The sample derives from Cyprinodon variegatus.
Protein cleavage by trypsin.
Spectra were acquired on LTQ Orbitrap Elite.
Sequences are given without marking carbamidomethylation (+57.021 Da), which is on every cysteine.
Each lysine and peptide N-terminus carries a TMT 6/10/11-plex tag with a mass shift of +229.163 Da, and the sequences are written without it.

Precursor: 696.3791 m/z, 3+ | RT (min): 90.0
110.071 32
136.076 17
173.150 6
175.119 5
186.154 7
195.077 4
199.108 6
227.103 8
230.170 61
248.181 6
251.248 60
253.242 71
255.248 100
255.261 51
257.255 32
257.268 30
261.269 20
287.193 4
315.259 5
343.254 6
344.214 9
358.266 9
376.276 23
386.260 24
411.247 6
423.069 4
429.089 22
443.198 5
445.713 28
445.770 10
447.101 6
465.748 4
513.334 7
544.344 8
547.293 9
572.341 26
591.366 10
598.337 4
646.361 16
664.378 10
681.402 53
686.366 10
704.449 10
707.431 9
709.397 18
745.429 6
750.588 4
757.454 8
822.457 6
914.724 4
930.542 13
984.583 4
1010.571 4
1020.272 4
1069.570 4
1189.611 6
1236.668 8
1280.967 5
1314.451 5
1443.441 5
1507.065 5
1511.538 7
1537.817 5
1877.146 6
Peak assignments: 110.071 = imm. H, 136.076 = imm. Y, 230.170 = intact tag, 287.193 = b1, 344.214 = y4-NH3²⁺, 358.266 = a2, 376.276 = y1, 386.260 = b2, 544.344 = a3, 572.341 = b3, 591.366 = y3, 681.402 = a4, 704.449 = y4, 709.397 = b4, 930.542 = y6
ID: GVWHYGNNPELNTK
Estimated probability: 0.90
PTMs: only the fixed ones; Molecular formula: C89[13C]8H145N23[15N]2O26; Monoisotopic mass: 2086.1002 Da; Precursor mass error: +7.3 ppm; Bonds covered: 8 of 13; Protein: CWF19-like protein 1 (A0A3Q2DSM3); Neutral mass: 2086.115 Da; Residues whose order the peaks leave open: Y5-N8, P9-E10, N12-T13